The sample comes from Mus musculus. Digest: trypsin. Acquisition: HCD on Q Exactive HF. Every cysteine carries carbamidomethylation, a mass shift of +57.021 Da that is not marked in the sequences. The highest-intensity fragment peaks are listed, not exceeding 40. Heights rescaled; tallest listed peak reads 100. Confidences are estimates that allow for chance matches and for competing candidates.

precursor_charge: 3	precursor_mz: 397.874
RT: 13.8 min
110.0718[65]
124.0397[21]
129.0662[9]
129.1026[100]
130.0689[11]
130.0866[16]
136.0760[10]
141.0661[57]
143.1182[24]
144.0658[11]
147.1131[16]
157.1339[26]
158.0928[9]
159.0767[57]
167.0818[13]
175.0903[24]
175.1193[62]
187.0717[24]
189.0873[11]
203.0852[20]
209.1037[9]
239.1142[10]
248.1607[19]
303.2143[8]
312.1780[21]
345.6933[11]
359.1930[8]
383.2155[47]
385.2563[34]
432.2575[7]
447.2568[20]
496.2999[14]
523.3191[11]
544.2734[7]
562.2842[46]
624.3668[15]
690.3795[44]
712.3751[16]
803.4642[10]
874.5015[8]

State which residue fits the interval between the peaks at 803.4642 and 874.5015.
The spacing comes out at 71.0373. That corresponds to alanine (A), residue mass 71.0371.

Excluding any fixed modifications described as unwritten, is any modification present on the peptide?
Negative.

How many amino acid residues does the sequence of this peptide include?
11 residues in total.

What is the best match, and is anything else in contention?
{"GEMAIKDAQTK": "99%"}

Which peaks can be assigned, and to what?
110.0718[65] n/a
124.0397[21] n/a
129.0662[9] n/a
129.1026[100] y1-H2O
130.0689[11] n/a
130.0866[16] y1-NH3
136.0760[10] n/a
141.0661[57] n/a
143.1182[24] n/a
144.0658[11] n/a
147.1131[16] y1
157.1339[26] n/a
158.0928[9] n/a
159.0767[57] a2
167.0818[13] n/a
175.0903[24] n/a
175.1193[62] n/a
187.0717[24] b2
189.0873[11] n/a
203.0852[20] n/a
209.1037[9] n/a
239.1142[10] n/a
248.1607[19] y2
303.2143[8] n/a
312.1780[21] n/a
345.6933[11] y6++
359.1930[8] y3-NH3
383.2155[47] n/a
385.2563[34] n/a
432.2575[7] n/a
447.2568[20] y4
496.2999[14] n/a
523.3191[11] n/a
544.2734[7] y5-H2O
562.2842[46] y5
624.3668[15] n/a
690.3795[44] y6
712.3751[16] n/a
803.4642[10] y7
874.5015[8] y8

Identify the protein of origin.
Keratin, type II cytoskeletal 8 (Krt8, P11679), residues 348 to 358.

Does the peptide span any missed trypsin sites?
1: after K6.

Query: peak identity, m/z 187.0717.
m/z 187.0717 is identified as b2, representing the first 2 residues (GE), charge 1+.